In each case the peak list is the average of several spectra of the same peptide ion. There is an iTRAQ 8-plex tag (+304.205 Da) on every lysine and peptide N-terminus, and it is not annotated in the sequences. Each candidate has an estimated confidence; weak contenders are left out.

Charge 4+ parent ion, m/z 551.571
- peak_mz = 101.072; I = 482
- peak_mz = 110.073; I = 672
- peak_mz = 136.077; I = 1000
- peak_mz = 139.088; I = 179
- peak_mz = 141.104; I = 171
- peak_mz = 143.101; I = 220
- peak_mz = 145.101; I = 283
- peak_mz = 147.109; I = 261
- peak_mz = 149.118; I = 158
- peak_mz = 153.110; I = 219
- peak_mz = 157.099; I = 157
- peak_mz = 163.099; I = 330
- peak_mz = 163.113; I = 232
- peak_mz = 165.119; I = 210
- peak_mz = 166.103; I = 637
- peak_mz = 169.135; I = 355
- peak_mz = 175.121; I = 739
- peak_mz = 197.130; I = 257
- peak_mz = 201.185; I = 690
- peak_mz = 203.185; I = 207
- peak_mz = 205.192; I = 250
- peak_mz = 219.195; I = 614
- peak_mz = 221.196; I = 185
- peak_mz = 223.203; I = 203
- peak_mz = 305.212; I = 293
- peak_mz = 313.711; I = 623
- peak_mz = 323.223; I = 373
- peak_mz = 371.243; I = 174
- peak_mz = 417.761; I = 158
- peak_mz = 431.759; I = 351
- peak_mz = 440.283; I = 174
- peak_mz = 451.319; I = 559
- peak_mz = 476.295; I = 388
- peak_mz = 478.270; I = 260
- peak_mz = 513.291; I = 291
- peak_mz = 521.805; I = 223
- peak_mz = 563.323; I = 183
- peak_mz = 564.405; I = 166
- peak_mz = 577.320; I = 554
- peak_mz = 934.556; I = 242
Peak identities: [(101.072, "imm. Q"), (136.077, "imm. Y"), (175.121, "y1"), (305.212, "intact tag"), (313.711, "y5^2+"), (371.243, "y3"), (431.759, "b6^2+"), (476.295, "y8^2+"), (513.291, "b7^2+"), (577.320, "b8^2+"), (934.556, "y8-NH3")]
Possible peptides: {"RVGGSTYQVPVEVRPVR": 0.90}
PTMs: only the fixed ones; Chemical formula: C90[13C]7H163N30[15N]O27; Theoretical neutral mass: 2202.2540 Da; Matched intensity: 37%; Bond coverage: 7 of 16; Species: Escherichia coli; Residues the ladder does not order: R1-T6, P10-E12, V13-R14, P15-V16

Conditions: The sample was taken from Escherichia coli. MS2 fragmentation method: HCD.